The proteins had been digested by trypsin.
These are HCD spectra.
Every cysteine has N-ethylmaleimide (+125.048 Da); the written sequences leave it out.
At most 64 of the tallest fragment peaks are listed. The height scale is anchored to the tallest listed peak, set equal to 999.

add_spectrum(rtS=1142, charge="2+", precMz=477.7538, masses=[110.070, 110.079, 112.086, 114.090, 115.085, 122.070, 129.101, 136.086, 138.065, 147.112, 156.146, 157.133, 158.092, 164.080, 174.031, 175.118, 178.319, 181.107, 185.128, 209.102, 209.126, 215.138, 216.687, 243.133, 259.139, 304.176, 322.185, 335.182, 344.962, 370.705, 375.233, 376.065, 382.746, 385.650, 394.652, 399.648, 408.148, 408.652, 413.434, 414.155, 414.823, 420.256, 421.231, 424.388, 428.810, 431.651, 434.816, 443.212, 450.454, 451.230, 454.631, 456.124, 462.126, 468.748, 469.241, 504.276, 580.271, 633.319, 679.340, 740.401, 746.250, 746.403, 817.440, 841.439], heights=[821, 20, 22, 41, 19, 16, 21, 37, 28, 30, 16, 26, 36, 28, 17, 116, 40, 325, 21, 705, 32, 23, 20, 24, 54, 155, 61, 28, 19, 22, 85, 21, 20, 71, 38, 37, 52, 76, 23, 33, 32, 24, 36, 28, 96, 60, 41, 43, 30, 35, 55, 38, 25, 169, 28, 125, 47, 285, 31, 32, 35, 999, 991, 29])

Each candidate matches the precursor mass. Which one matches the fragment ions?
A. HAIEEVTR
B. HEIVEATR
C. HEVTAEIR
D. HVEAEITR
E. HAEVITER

Option A. Matched b and y fragment ions: 11 for A, 3 for B, 2 for C, 3 for D and 4 for E.

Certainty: 99%
Annotation:
mz,ion
746.403,y6
817.440,y7
110.070,imm(H)
209.102,b2
181.107,a2
633.319,y5
468.748,p-H2O(2+)
304.176,b3-H2O
504.276,y4
175.118,y1
375.233,y3
322.185,b3
259.139,y2-NH3
580.271,b5
443.212,int. AIEE
158.092,y1-NH3
451.230,b4
679.340,b6
469.241,p-NH3(2+)
157.133,int. AI-CO
243.133,int. IE
215.138,int. IE-CO
112.086,imm(R-NH3)
185.128,int. AI